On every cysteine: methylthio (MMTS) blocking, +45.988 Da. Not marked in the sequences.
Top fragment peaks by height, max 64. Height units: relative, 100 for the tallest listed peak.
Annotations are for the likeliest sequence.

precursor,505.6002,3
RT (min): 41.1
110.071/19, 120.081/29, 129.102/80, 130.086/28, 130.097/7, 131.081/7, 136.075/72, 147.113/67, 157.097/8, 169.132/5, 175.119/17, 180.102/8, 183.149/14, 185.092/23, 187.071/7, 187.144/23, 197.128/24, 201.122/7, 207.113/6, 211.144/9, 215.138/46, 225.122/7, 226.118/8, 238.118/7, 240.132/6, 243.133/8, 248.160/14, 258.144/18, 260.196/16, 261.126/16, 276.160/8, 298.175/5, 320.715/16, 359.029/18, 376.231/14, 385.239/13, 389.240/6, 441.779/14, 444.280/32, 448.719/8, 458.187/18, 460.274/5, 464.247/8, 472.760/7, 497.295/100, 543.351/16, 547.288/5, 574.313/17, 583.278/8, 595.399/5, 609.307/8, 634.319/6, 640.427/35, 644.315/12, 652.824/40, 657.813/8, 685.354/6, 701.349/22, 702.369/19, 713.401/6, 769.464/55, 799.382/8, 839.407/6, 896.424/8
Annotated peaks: y_1 147.113; y_2 276.160; y_3 389.240; y_4 460.274; y_5 574.313; y_6 702.369; y_8²⁺ 472.760; y_11²⁺ 609.307; y_12²⁺ 652.824; y_13²⁺ 701.349; b_2 211.144; b_3 298.175; y_1-H2O 129.102; y_1-NH3 130.086; y_2-H2O 258.144; y_6-NH3 685.354; y_8-NH3²⁺ 464.247; y_12-NH3²⁺ 644.315; a_2 183.149; int PSASD 458.187
Rank 1: LPSASDNKQNALEK (prob. 99%)
Mods: none
Theoretical neutral mass: 1513.7736 Da
Error: +3.4 ppm
Intensity explained: 34%
Bonds covered: 10 of 13
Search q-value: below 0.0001
Protein match: Protein SSD1 (SSD1, P24276)
Location: 1186-1199
Precursor neutral mass: 1513.779 Da

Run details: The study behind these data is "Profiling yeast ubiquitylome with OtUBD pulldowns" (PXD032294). Species of origin: Saccharomyces cerevisiae. Recorded for this sample: material: whole cell lysate, affinity pulldown eluate; medium: YPD; time: mid-exponential phase. Proteolysis: trypsin. Recorded on Q Exactive.